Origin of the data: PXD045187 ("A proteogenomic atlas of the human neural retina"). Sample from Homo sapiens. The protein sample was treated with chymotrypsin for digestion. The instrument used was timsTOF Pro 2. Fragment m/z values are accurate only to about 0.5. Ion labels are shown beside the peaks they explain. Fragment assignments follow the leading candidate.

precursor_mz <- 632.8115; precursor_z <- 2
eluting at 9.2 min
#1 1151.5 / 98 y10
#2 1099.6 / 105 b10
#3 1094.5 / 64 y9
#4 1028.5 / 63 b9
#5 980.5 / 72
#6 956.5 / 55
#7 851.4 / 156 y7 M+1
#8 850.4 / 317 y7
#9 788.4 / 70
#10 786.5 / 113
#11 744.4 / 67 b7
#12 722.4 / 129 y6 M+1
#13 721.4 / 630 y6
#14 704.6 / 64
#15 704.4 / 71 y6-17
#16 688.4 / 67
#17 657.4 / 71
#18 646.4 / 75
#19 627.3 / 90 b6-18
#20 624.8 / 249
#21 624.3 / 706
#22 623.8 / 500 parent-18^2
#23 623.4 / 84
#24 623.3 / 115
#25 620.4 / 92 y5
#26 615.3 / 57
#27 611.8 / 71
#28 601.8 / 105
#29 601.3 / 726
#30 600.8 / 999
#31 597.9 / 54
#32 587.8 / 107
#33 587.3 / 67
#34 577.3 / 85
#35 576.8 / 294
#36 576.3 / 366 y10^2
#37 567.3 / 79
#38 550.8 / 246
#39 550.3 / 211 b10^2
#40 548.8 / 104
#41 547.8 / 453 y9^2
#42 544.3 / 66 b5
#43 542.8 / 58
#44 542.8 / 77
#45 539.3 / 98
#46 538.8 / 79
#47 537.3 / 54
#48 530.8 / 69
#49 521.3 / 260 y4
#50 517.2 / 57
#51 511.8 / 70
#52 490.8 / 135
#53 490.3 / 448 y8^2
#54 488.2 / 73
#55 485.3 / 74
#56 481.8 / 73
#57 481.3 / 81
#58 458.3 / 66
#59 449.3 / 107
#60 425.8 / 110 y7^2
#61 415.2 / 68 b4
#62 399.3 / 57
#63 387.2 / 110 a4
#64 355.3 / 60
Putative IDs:
* LGDEETVRKAM[+15.9949] 99%
Modified residues: oxidation on M11 | Calculated mass: 1263.6129 Da | Mass error: -3.5 ppm | Explained intensity: 43% | Backbone bonds with an ion: 9 of 10 | Precursor neutral mass: 1263.608 Da | Termini: one end was not made by the enzyme | Order not fixed by the main ion series: R8-K9